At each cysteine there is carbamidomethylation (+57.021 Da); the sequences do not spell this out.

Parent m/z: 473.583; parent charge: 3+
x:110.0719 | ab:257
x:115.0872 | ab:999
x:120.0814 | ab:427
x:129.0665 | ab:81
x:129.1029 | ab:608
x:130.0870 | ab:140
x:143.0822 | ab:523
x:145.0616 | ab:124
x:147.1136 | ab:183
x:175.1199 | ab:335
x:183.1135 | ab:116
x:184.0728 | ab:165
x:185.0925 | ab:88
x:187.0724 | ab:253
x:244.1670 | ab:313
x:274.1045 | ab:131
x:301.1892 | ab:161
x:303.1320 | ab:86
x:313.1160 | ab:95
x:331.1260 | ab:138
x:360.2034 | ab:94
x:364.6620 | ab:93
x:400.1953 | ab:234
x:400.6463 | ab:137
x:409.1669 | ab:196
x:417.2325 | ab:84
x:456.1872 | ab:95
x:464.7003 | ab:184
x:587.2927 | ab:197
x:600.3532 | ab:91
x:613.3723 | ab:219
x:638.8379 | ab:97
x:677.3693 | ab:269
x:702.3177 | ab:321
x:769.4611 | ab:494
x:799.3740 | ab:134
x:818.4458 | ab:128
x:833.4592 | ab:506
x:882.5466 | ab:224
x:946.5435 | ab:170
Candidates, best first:
* AAGSGELGVTM(+15.99)KGPK (confidence 0.99)
Formula: C59H103N17O21S
Monoisotopic mass: 1417.7235 Da
Explained intensity: 57%
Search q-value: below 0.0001
Organism: Homo sapiens
Neutral mass: 1417.727 Da
Residues whose order the peaks leave open: G3-E6, G8-V9, T10-K12
What each peak is: a2 = 115.0872 | y1-H2O = 129.1029 | y1-NH3 = 130.0870 | b2 = 143.0822 | y1 = 147.1136 | y2 = 244.1670 | int SGE = 274.1045 | y3 = 301.1892 | int GSGE = 331.1260 | y8++ = 417.2325 | y6-CH4SO = 613.3723 | y13++ = 638.8379 | y6 = 677.3693 | y8-CH4SO = 769.4611 | y8 = 833.4592 | y9-CH4SO = 882.5466 | y9 = 946.5435

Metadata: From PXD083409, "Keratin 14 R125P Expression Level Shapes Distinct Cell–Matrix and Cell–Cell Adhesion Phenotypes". Organism of origin: Homo sapiens. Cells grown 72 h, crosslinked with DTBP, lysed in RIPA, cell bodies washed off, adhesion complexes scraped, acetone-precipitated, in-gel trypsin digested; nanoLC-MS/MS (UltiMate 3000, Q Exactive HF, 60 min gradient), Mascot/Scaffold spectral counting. Recorded for this sample: material: integrin adhesion complexes from keratinocytes; time: 72 h culture; extract: DTBP-crosslinked integrin adhesion complex isolation, in-gel trypsin digestion. Enzyme used for proteolysis: trypsin. Acquisition was done on Q Exactive HF.